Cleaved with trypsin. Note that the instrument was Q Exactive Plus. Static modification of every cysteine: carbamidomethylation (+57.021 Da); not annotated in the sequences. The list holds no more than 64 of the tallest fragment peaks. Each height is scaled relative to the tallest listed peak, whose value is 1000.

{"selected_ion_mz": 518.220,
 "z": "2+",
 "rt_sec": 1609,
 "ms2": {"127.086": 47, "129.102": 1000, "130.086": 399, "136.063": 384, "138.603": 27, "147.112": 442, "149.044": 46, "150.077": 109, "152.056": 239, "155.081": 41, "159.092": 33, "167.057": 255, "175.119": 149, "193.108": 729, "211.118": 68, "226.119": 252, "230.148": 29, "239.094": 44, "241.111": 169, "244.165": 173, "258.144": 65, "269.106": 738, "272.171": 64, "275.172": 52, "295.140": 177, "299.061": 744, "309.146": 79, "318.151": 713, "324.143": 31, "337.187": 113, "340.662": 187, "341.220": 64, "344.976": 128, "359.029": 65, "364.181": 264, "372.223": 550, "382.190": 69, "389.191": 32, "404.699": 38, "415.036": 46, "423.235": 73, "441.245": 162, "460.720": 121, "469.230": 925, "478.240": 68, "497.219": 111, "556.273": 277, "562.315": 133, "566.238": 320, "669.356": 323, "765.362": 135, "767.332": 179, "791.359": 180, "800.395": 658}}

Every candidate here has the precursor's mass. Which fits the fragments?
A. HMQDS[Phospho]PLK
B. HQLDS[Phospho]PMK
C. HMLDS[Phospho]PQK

C
In terms of matched b and y ions, the counts are 3 for A, 1 for B and 7 for C.

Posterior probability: 0.99
Peaks accounted for: {"129.10": "y1-H2O+", "130.09": "y1-NH3+", "147.11": "y1+", "226.12": "int(PQ)", "241.11": "a2+", "258.14": "y2-NH3+", "269.11": "b2+", "275.17": "y2+", "364.18": "b3-H2O+", "372.22": "y3+", "382.19": "b3+", "441.25": "y4-H3PO4+", "469.23": "precursor-H3PO4++", "497.22": "b4+", "556.27": "y5-H3PO4+", "566.24": "b5-H3PO4+", "669.36": "y6-H3PO4+", "767.33": "y6+", "800.40": "y7-H3PO4+"}